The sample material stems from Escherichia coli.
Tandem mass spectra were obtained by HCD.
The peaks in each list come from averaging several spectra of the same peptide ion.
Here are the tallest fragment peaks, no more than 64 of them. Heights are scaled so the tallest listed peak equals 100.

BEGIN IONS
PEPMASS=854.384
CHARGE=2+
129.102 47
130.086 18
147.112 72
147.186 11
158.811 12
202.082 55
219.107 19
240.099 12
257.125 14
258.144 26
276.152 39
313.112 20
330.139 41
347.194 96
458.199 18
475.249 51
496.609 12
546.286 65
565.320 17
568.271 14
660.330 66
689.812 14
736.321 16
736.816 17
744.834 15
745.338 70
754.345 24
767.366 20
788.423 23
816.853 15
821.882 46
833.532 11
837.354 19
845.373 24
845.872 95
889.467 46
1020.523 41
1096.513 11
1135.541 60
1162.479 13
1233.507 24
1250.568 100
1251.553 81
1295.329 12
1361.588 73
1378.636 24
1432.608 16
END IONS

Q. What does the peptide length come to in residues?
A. Number of residues: 15.

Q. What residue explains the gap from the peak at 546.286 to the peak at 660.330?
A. Spacing 114.044 -> asparagine (N), residue mass 114.043.

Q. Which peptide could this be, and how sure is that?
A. SNQQDDMTKNAQAEK
Conf.: secure

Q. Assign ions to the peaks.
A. 129.102 is y1-H2O+, 130.086 is y1-NH3+, 147.112 is y1+, 202.082 is b2+, 257.125 is internal-QQ, 258.144 is y2-H2O+, 276.152 is y2+, 313.112 is b3-NH3+, 330.139 is b3+, 347.194 is y3+, 458.199 is b4+, 475.249 is y4+, 546.286 is y5+, 568.271 is y10++, 660.330 is y6+, 689.812 is y12++, 744.834 is y13-H2O++, 745.338 is y13-NH3++, 788.423 is y7+, 845.373 is precursor-H2O++, 845.872 is precursor-NH3++, 889.467 is y8+, 1020.523 is y9+, 1135.541 is y10+, 1162.479 is b10+, 1233.507 is b11+, 1250.568 is y11+, 1251.553 is y11+ isotope, 1361.588 is b12+, 1378.636 is y12+, 1432.608 is b13+

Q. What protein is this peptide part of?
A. Translation initiation factor IF-2 (infB, P0A705), residues 159 to 173.